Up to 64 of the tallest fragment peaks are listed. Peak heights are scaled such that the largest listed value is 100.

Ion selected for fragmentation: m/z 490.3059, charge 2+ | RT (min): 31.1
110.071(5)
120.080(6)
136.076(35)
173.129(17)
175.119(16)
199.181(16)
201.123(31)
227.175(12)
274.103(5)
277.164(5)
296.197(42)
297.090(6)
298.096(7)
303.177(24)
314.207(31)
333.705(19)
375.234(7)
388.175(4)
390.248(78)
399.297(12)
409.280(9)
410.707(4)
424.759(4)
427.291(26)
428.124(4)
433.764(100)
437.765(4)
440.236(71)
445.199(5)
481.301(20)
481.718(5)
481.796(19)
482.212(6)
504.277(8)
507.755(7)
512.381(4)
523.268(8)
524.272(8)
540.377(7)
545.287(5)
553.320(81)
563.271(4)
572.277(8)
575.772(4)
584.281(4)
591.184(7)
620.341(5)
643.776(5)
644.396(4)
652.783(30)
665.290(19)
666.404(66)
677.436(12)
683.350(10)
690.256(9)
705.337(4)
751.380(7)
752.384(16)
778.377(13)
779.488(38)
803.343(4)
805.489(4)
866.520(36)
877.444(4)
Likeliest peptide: ISLLLHQR [confident]
Chemical formula: C44H78N14O11; Explained intensity: 73%; Precursor neutral mass: 978.597 Da
Assignments:
433.764 y7++
553.320 y4+
390.248 y6++
440.236 y3+
666.404 y5+
296.197 b3-H2O+
779.488 y6+
866.520 y7+
314.207 b3+
201.123 b2+
427.291 b4+
303.177 y2+
481.301 p-H2O++
481.796 p-NH3++
333.705 y5++
173.129 a2+
199.181 int(LL-CO)
175.119 y1+
677.436 b6+
227.175 int(LL)
399.297 a4+
409.280 b4-H2O+
540.377 b5+
110.071 immonium H
277.164 y4++
424.759 y7-H2O++
512.381 a5+
805.489 b7+

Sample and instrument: Sample conditions: run type: standard. Method used for fragmentation: HCD. Origin: chemical peptide synthesis.